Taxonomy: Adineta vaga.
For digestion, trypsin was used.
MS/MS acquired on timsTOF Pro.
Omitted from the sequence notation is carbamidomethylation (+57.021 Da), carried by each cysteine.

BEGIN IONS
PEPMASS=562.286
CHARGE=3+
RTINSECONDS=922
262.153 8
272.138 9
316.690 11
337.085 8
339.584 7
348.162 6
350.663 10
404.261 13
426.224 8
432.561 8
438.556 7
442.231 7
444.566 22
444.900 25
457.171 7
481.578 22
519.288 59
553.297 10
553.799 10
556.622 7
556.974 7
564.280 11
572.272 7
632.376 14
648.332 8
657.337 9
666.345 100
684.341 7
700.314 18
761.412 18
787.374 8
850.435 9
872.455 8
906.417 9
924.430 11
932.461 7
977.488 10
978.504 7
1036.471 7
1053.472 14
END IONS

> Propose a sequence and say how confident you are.
(-17.03)-QLEPEKSEEIDTKR
Confidence: confident, 99%

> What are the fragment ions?
316.690 y5 2+; 404.261 y3; 442.231 internal PEKS; 444.566 y11 3+; 444.900 y11 3+ iso1; 519.288 y4; 553.297 y9 2+; 553.799 y9 2+ iso1; 632.376 y5; 657.337 y11-H2O 2+; 666.345 y11 2+; 700.314 internal PEKSEE; 761.412 y6; 872.455 y7-H2O; 906.417 b8-H2O; 924.430 b8; 977.488 y8; 1053.472 b9